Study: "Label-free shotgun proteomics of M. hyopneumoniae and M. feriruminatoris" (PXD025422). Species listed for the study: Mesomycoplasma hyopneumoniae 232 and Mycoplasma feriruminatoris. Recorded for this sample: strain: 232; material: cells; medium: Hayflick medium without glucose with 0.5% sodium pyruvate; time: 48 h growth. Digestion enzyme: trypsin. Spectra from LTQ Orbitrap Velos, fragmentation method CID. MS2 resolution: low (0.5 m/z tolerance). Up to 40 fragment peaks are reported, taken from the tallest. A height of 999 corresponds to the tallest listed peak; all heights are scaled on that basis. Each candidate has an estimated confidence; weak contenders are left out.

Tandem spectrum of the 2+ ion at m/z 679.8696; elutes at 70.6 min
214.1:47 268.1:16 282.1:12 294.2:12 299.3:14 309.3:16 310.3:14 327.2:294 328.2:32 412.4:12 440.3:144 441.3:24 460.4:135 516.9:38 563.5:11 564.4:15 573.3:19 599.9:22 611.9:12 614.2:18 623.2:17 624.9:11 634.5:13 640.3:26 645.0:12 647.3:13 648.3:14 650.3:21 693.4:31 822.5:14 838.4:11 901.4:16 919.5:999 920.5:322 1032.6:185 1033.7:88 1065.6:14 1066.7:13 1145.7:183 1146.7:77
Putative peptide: NVIIPEN[Deamidated]GQVFK
Estimated probability: 90%
Mods: deamidation on N7 | Molecular formula: C62H99N15O19 | Precursor error: +0.4 ppm | Share of listed intensity explained: 87% | Bond coverage: 6 of 11 | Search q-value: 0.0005
Explained peaks: 214.1 -> b2, 294.2 -> y2, 327.2 -> b3, 440.3 -> b4, 441.3 -> b4 isotope, 460.4 -> y8++, 516.9 -> y9++, 693.4 -> y6, 838.4 -> b8, 919.5 -> y8, 920.5 -> y8 isotope, 1032.6 -> y9, 1033.7 -> y9 isotope, 1065.6 -> b10, 1145.7 -> y10, 1146.7 -> y10 isotope